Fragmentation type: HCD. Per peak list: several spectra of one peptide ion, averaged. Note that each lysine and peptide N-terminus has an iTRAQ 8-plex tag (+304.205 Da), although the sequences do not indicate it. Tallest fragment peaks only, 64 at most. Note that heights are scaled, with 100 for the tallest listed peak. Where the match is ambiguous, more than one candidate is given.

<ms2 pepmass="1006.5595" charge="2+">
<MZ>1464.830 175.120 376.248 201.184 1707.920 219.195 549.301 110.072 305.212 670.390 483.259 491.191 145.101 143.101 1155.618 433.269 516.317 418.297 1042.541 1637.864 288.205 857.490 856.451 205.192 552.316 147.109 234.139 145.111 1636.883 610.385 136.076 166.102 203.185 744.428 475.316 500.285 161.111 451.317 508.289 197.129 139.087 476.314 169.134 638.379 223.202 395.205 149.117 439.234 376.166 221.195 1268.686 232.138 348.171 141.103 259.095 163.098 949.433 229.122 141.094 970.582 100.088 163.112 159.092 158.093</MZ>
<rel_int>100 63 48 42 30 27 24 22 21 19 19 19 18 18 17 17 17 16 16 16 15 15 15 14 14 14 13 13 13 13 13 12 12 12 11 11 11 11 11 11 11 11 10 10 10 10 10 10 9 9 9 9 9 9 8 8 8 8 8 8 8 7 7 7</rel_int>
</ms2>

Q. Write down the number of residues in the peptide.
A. It has 16 residues.

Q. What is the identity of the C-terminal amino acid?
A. Arginine, R.

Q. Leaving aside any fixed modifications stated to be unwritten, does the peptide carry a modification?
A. No, nothing to report.

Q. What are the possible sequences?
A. AGDPVILWGEGLPVER
Confidence: 99%

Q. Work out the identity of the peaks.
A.
m/z 158.09: y1-NH3
m/z 159.09: imm. W
m/z 175.12: y1
m/z 305.21: intact tag
m/z 376.25: b1
m/z 433.27: b2
m/z 483.26: y4-NH3
m/z 500.29: y4
m/z 670.39: y6
m/z 744.43: b5
m/z 856.45: y8
m/z 857.49: b6
m/z 970.58: b7
m/z 1042.54: y9
m/z 1155.62: y10
m/z 1268.69: y11
m/z 1464.83: y13
m/z 1636.88: y15
m/z 1637.86: y15 iso1

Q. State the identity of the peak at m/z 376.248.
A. The ion b1 gives the peak at m/z 376.248; it corresponds to the first residue (A), charge 1+.

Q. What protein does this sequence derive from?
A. Alanine racemase, biosynthetic (alr, P0A6B4), residues 318 to 333.

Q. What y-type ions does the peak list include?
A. y1, y4, y6, y8, y9, y10, y11, y13 and y15.